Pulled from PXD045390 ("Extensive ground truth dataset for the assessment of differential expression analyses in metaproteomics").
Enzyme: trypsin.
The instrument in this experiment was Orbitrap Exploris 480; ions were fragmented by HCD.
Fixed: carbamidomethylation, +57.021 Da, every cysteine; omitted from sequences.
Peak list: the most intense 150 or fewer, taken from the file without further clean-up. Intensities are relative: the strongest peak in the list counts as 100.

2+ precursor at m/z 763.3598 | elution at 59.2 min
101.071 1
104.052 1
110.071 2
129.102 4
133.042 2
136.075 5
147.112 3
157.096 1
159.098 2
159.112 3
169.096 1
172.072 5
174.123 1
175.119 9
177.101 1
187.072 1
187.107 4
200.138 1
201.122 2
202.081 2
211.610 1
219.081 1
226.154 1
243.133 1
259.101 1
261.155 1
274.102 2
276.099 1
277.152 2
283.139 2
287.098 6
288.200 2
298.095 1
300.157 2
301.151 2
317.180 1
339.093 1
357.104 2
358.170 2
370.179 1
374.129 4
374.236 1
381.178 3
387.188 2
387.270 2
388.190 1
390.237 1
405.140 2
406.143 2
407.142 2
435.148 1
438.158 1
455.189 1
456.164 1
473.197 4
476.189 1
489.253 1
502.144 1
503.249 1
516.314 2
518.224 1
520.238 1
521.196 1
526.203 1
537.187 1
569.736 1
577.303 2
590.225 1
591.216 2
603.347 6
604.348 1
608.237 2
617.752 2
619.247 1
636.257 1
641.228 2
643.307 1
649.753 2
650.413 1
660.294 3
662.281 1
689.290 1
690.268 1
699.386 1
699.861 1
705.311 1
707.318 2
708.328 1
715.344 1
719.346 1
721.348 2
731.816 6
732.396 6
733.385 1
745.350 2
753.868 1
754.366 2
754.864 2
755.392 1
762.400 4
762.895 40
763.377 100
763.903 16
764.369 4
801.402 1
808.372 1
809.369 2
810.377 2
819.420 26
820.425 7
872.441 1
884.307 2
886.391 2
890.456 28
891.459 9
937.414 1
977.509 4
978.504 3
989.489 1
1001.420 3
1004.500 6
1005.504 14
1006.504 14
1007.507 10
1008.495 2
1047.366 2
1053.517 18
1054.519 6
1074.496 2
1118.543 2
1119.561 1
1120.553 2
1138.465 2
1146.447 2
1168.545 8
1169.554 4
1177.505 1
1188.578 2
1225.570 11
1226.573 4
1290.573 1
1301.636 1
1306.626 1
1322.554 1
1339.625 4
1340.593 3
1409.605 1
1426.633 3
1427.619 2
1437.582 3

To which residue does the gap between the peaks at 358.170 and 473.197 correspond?
The spacing of 115.027 matches aspartate (D), whose residue mass is 115.027.

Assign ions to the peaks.
175.119: y1, 288.200: y2, 387.270: y3, 516.314: y4, 603.347: y5, 732.396: y6, 819.420: y7, 890.456: y8, 1053.517: y9, 1168.545: y10, 1225.570: y11, 1339.625: y12, 1426.633: y13, 187.107: b2, 301.151: b3, 358.170: b4, 473.197: b5, 636.257: b6, 801.402: y7-H2O, 872.441: y8-H2O, 1409.605: y13-NH3, 705.311: y13-NH3(2+), 169.096: b2-H2O, 283.139: b3-H2O, 455.189: b5-H2O, 456.164: b5-NH3, 689.290: b7-H2O, 690.268: b7-NH3, 159.112: a2, 754.366: precursor-H2O(2+), 172.072: int. NG, 202.081: int. SN, 259.101: int. SNG, 287.098: int. NGD, 374.129: int. SNGD, 136.075: Y immonium, 604.348: y5 isotope, 754.864: precursor-H2O(2+) isotope, 820.425: y7 isotope, 891.459: y8 isotope, 1054.519: y9 isotope, 1169.554: y10 isotope, 1226.573: y11 isotope

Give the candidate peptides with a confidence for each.
- VSNGDYASESEVIR (0.99)

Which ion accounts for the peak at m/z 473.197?
For m/z 473.197, the assignment is b5: the first 5 residues (VSNGD), charge 1+.